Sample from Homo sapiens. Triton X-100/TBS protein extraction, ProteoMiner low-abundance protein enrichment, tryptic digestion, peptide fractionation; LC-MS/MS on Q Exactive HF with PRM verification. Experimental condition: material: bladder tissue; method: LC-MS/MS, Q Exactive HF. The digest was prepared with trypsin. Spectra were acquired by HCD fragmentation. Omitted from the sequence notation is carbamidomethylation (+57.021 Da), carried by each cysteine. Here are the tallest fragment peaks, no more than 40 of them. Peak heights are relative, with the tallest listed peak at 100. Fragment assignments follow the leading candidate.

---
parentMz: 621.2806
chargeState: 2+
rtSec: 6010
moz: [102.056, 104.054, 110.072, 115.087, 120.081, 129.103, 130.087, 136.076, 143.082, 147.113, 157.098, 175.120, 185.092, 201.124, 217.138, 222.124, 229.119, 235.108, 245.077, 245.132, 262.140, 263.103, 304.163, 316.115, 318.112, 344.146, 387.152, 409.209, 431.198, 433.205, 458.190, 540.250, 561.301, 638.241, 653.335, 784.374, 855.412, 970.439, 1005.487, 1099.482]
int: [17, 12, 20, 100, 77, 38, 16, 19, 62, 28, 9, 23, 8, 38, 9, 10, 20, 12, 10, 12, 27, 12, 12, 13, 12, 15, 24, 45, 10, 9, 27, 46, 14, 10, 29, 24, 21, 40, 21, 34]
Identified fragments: y1 at 147.11 | y2 at 262.14 | y3 at 409.21 | y4 at 540.25 | y5 at 653.34 | y6 at 784.37 | y7 at 855.41 | y8 at 970.44 | y9 at 1099.48 | b1 at 143.08 | b3 at 387.15 | b4 at 458.19 | y1-H2O at 129.10 | y1-NH3 at 130.09 | a1 at 115.09 | int ML-CO at 217.14 | int FD-CO at 235.11 | int ED at 245.08 | int ML at 245.13 | int FD at 263.10 | int EDA at 316.12 | int DAM at 318.11 | int DAML at 431.20 | E immonium at 102.06 | M immonium at 104.05 | F immonium at 120.08
Rank 1: [+43.0058]-VEDAMLMFDK [secure, 99%]
Modified residues: carbamylation on the N-terminus | Calculated mass: 1240.5468 Da | Backbone bonds with an ion: 9 of 9 | Measured neutral mass: 1240.547 Da | Residues whose order the peaks leave open: none